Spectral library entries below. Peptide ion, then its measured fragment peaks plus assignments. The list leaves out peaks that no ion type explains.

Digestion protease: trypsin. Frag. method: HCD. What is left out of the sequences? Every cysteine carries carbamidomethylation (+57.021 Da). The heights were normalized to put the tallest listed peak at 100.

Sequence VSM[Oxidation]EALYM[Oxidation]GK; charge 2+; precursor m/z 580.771
129.1020	56	y1-H2O
130.0858	9	y1-NH3
136.0753	38	Y immonium
147.1129	31	y1
159.1126	37	a2
187.1075	26	b2
204.1347	62	y2
316.1300	6	b3-H2O
348.1214	9	int(M[Oxidation]EA)
351.1702	28	y3
364.1170	20	int(SM[Oxidation]E)
450.2329	12	y4-CH4SO
455.7203	19	y8-CH4SO++
487.7197	22	y8++
499.2389	29	y9-CH4SO++
514.2328	60	y4
531.2361	10	y9++
627.3164	60	y5
634.3571	29	y6-CH4SO
698.3548	70	y6
763.3975	49	y7-CH4SO
809.3830	21	y7-H2O
827.3990	100	y7
910.4315	27	y8-CH4SO
974.4404	17	y8
997.4647	30	y9-CH4SO
1061.4586	25	y9
Estimated probability: 0.99

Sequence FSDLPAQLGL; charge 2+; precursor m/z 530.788
120.0807	100	F immonium
132.1017	39	y1
171.1122	28	y2-H2O
189.1228	71	y2
207.1128	17	a2
235.1071	6	b2
284.1949	4	y3-H2O
297.1545	72	int(PAQ)
302.2078	14	y3
332.1226	24	b3-H2O
350.1341	54	b3
410.2382	20	int(LPAQ)
435.2226	16	a4
463.2177	20	b4
542.2572	4	b5-H2O
560.2737	6	b5
581.3311	4	y6-NH3
598.3580	26	y6
631.3040	5	b6
742.3332	4	b7-NH3
759.3621	26	b7
Estimated probability: 0.99